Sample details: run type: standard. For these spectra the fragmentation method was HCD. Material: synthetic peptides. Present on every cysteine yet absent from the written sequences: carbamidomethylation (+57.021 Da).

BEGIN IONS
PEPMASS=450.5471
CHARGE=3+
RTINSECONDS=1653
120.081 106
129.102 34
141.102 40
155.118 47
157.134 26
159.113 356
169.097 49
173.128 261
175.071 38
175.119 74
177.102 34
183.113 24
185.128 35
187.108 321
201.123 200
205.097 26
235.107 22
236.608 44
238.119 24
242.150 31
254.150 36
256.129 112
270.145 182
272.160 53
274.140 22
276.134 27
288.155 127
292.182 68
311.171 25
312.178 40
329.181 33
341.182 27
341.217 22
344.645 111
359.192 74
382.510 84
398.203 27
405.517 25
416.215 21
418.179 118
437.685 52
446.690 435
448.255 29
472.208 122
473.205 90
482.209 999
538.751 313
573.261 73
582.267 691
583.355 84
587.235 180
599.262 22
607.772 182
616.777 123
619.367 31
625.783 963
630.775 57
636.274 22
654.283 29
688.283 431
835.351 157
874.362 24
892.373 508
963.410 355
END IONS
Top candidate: VSSLAGFTDCHR [99%]
Error: +0.1 ppm | Backbone bonds with an ion: 11 of 11 | Measured neutral mass: 1348.619 Da
Peak assignments:
482.21,y8++
625.78,y11++
582.27,y10++
892.37,y7+
446.69,y7++
688.28,y5+
159.11,a2+
963.41,y8+
187.11,b2+
538.75,y9++
173.13,internal-SL-CO
201.12,internal-SL
270.15,internal-SSL-H2O
587.24,y4+
835.35,y6+
288.16,internal-SSL
616.78,y11-H2O++
472.21,y3+
418.18,y6++
256.13,b3-H2O+
344.65,y5++
120.08,F immonium
473.21,y8-H2O++
175.12,y1+
359.19,internal-SSLA
573.26,y10-H2O++
272.16,internal-SLA
437.69,y7-H2O++
169.10,b2-H2O+
236.61,y3++
312.18,y2+
175.07,internal-SS
254.15,internal-SLA-H2O
185.13,internal-LA
177.10,internal-GF-CO
329.18,internal-SLAG
242.15,internal-LAG
276.13,internal-AGF
157.13,internal-LA-CO
205.10,internal-GF
874.36,y7-H2O+
183.11,internal-SL-H2O
274.14,b3+